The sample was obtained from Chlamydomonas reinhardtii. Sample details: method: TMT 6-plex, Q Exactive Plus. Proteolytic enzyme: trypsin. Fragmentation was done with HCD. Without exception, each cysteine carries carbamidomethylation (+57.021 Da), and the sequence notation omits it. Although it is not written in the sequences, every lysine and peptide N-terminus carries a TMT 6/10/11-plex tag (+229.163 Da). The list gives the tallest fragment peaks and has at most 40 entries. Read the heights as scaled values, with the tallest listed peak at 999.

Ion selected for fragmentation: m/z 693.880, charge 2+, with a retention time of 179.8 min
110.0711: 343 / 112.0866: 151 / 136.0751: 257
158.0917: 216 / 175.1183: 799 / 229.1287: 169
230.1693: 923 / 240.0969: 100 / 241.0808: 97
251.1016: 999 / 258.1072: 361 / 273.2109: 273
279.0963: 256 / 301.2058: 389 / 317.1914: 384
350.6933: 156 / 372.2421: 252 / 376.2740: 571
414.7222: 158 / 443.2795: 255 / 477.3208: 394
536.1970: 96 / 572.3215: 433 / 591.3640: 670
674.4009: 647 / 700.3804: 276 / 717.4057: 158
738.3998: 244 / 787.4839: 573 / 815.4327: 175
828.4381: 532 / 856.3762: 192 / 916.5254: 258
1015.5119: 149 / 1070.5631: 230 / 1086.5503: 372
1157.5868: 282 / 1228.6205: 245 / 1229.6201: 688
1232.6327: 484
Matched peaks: 175.1183: y1 +R | 317.1914: y3 +AA | 815.4327: y7 | 1015.5119: y9 +AE | 1086.5503: y10 +A | 301.2058: b1 +A | 372.2421: b2 +A | 443.2795: b3 +A | 572.3215: b4 +E | 700.3804: b5 +Q | 828.4381: b6 +Q | 1070.5631: b8 +LE | 158.0917: y1-NH3 | 229.1287: y2-NH3 | 273.2109: a1 | 112.0866: R-NH3 immonium | 230.1693: cleaved tag
Leading candidate: AAAEQQLEAAR
Reliability: 99%
PTMs: only the fixed ones; Chemical formula: C55[13C]4H100N17[15N]O20; Share of listed intensity explained: 42%; Bond coverage: 8 of 10; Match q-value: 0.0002; Source protein: Uncharacterized protein (CHLRE_01g040600v5, A0A2K3E7E5); Position in protein: 482-492; Protein's organism: Chlamydomonas reinhardtii; Measured neutral mass: 1385.745 Da; Order not shown by the fragments: L7-E8